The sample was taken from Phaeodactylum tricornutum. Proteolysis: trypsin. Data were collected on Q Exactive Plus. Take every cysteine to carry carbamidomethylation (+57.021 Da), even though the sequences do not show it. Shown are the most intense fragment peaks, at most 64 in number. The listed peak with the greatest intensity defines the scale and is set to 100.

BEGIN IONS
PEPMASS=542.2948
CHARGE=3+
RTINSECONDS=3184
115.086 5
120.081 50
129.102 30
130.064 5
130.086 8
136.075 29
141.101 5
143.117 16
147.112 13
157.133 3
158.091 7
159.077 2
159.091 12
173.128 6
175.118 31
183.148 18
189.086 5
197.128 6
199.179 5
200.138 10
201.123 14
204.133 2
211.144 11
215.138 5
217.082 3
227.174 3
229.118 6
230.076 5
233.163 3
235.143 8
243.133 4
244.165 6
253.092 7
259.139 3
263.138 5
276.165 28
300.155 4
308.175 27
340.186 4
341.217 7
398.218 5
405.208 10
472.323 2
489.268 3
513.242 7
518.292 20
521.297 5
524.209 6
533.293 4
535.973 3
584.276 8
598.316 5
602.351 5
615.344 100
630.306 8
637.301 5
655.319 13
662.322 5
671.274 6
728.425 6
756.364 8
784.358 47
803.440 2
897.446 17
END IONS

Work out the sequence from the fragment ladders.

The precursor sits at m/z 542.2948 with charge 3+, so the neutral mass is 1623.863 Da.

y ladder, starting at 19.018 for water plus a proton, read from the C-terminus:
y1 175.118: +156.100 = R
y2 276.165: +101.047 = T
y3 405.208: +129.043 = E
y4 518.292: +113.084 = L/I
y5 615.344: +97.052 = P
y6 728.425: +113.081 = L/I
Remainder from the last y ion to MH+: 896.44 = a gap that this step does not resolve

Beginning at a proton (1.007), read the b ions from the N-terminus:
b 398.218: +397.211 = a gap that this step does not resolve
b 513.242: +115.024 = D
b 584.276: +71.034 = A
b 655.319: +71.043 = A
b 784.358: +129.039 = E
b 897.446: +113.088 = L/I

Putting the steps together: <397.211>DAAELLPLETR. This is not a full sequence. L = Leu or Ile.

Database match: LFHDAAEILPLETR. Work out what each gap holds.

The gap of 397.211 is LFH, calculated 397.211.
Total: 1623.862 Da calculated, 1623.863 Da from the precursor.

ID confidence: firm
Peak annotations: immonium F 120.08 | y1-NH3 158.09 | y1 175.12 | LP-CO internal 183.15 | IL-CO internal 199.18 | LP internal 211.14 | EI-CO internal 215.14 | IL internal 227.17 | a2 233.16 | EI internal 243.13 | HD internal 253.09 | y2-NH3 259.14 | y2 276.17 | y5++ 308.18 | PLE internal 340.19 | b3 398.22 | y3 405.21 | b4 513.24 | y4 518.29 | y9++ 521.30 | b5 584.28 | y5-NH3 598.32 | y5 615.34 | b6-H2O 637.30 | b6 655.32 | y6 728.43 | a7 756.36 | b7 784.36 | b8 897.45